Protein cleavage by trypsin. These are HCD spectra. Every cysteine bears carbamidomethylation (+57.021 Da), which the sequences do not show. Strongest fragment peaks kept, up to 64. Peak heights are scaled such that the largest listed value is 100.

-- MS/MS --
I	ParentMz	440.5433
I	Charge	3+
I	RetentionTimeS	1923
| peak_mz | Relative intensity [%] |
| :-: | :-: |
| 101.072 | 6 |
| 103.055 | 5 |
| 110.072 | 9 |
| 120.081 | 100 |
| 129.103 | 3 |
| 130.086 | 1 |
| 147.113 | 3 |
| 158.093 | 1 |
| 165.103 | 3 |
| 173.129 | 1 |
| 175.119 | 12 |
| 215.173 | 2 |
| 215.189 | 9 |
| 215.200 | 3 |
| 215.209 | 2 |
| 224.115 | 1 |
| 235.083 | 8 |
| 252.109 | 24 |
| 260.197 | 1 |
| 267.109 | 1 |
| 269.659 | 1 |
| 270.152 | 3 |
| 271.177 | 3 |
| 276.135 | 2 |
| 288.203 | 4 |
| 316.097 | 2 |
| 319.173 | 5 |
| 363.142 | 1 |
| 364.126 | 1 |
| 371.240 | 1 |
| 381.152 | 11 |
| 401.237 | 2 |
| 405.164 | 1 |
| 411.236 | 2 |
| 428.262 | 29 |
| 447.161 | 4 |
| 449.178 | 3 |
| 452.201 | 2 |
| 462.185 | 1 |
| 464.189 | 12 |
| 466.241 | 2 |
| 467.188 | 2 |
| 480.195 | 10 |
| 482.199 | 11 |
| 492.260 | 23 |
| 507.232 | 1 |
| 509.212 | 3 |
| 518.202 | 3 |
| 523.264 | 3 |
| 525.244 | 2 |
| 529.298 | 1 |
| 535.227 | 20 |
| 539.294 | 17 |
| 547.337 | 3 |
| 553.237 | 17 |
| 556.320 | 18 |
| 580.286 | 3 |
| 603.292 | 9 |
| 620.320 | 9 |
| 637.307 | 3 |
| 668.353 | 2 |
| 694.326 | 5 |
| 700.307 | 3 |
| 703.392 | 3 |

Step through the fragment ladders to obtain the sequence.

Precursor neutral mass is 1318.608 Da (m/z 440.5433, charge state 3+).

Take water plus a proton (19.018) as the start and read the y series from the C-terminus:
y1 175.119: +156.101 = R
y2 288.203: +113.084 = L/I
y4 492.260: +204.057 = tentatively G + M(+15.99), order unknown
y5 620.320: +128.060 = Q
What remains between the final y ion and the whole peptide (MH+)? 699.30 = a gap of unknown composition

b-ion series, N-terminus onward, starting at 1.007 (a proton):
b2 252.109: +251.102 = tentatively H + N, order unknown
b3 381.152: +129.043 = E
b4 482.199: +101.047 = T
b5 553.237: +71.038 = A
b6 700.307: +147.070 = F

The steps fix <251.102>ETAFQ<204.057>LR, where a mass stands for residues that they leave open. L stands for leucine or isoleucine, which have the same mass.

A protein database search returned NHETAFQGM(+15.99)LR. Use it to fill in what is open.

Gap 251.102 -> NH (251.102)
Gap 204.057 -> GM(+15.99) (204.057)
Total: 1318.609 Da calculated, 1318.608 Da from the precursor.

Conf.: high
Fragment ions: 101.072 immonium Q, 110.072 immonium H, 120.081 immonium F, 158.093 y1-NH3, 175.119 y1, 224.115 a2, 235.083 b2-NH3, 252.109 b2, 267.109 HE internal, 271.177 y2-NH3, 276.135 FQ internal, 288.203 y2, 363.142 b3-H2O, 364.126 b3-NH3, 371.240 y3-CH4SO, 381.152 b3, 428.262 y4-CH4SO, 464.189 b4-H2O, 482.199 b4, 492.260 y4, 525.244 a5, 535.227 b5-H2O, 553.237 b5, 556.320 y5-CH4SO, 603.292 y10++, 620.320 y5, 700.307 b6, 703.392 y6-CH4SO
Looks chimeric with: HGGGGGGFGGGGFGSR, 3+, precursor 440.87. Ions: 319.173 y3, 466.241 y4, 480.195 b7, 523.264 y5, 580.286 y6, 637.307 y7, 694.326 y8